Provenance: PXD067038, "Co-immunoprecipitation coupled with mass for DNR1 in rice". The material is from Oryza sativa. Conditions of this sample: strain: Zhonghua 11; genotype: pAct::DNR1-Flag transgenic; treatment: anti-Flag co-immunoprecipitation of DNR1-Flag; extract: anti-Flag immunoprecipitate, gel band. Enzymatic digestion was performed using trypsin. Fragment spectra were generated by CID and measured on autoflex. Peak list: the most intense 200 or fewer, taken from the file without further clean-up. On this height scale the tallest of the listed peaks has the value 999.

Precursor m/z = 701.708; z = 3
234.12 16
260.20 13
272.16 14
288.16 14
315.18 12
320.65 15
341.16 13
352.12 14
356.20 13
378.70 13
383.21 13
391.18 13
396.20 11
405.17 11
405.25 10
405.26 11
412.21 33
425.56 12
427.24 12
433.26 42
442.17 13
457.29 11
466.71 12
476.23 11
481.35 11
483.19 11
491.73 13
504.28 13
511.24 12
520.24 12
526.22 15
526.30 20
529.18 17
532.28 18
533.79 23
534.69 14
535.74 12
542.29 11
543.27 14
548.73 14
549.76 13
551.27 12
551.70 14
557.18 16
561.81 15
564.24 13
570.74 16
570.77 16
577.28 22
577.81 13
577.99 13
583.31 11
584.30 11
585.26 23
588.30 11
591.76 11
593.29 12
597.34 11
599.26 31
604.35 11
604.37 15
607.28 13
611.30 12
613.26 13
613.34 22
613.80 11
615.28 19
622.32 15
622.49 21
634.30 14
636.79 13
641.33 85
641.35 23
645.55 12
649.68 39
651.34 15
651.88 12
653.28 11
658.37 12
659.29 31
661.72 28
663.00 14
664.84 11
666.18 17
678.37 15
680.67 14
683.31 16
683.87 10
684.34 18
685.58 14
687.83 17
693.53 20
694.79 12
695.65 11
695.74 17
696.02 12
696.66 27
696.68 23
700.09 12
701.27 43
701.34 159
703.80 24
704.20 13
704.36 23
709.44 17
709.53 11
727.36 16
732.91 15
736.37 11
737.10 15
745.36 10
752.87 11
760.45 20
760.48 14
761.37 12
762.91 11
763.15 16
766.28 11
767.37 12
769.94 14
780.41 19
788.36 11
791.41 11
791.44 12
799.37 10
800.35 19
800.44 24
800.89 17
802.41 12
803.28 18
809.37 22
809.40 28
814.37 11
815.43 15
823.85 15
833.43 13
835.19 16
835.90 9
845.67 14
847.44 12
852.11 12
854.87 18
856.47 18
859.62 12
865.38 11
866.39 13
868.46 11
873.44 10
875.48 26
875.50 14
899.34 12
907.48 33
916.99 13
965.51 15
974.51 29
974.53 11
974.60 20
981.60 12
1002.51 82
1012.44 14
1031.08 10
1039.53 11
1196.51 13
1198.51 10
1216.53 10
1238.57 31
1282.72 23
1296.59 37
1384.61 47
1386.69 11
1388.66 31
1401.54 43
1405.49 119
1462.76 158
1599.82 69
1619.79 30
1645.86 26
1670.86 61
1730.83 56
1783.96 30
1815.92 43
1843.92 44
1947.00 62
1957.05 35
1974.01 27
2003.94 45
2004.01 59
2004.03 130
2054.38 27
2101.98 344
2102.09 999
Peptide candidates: {"VGYIAHPNEAD(+57.02)GLHAQLLK": 0.60, "VGYIAHPNEADGLH(+57.02)AQLLK": 0.10, "none of these": 0.30}
The fragments leave the site open.
Observed mass: 2102.102 Da
Ion assignments (best match):
260.20  y2+
709.44  y6+
526.30  y9++
561.81  y10++
1462.76  y13+
1599.82  y14+
1670.86  y15+
1783.96  y16+
1947.00  y17+
2004.03  y18+
1002.51  y18++
504.28  b5+
641.33  b6+
1730.83  b16+
1843.92  b17+
791.41  y14-H2O++
965.51  y17-NH3++
613.34  a6+
1815.92  a17+
696.02  parent-NH3+++